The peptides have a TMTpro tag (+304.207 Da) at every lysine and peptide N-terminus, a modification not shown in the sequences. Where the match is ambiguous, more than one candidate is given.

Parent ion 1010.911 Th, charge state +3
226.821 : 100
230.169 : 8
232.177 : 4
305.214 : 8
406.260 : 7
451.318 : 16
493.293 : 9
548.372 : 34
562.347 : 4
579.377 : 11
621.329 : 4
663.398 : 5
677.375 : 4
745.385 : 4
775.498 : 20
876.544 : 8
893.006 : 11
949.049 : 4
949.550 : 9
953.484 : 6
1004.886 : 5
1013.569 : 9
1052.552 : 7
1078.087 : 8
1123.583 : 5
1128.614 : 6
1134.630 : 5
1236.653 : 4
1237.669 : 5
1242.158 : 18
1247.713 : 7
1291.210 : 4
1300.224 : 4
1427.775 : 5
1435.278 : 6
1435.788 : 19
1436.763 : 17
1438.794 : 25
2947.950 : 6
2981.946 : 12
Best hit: TSPSFEVAVEKIEETPVQK (prob. 99%)
Modifications: only the fixed ones
Chemical formula: C118[13C]21H227N25[15N]6O42
Theoretical neutral mass: 3029.7107 Da
Explained intensity: 34%
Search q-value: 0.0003
Source protein: Lon protease 2 (lon2, Q6MGP8)
Location: 109-127
Order not fixed by the main ion series: P3-S4, F5-E6, V9-K11, P16-V17
Peak assignments:
451.318 → y1
579.377 → y2
775.498 → y4
876.544 → y5
1134.630 → y7
1247.713 → y8
406.260 → b1
493.293 → b2
677.375 → b4
953.484 → b6
1052.552 → b7
1123.583 → b8
949.049 → b12(2+)
1013.569 → b13(2+)
1078.087 → b14(2+)
1128.614 → b15(2+)
562.347 → a3
305.214 → intact tag
949.550 → b12(2+) M+1

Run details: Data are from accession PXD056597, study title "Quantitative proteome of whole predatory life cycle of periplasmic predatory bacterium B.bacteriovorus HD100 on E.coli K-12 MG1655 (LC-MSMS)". The sample material stems from Bdellovibrio bacteriovorus HD100. Sample details: strain: HD100 and K-12 MG1655; material: cell pellet; genotype: wild type; medium: Ca/HEPES buffer. Digestion of the proteins employed trypsin. Instrument used: Orbitrap Fusion Lumos.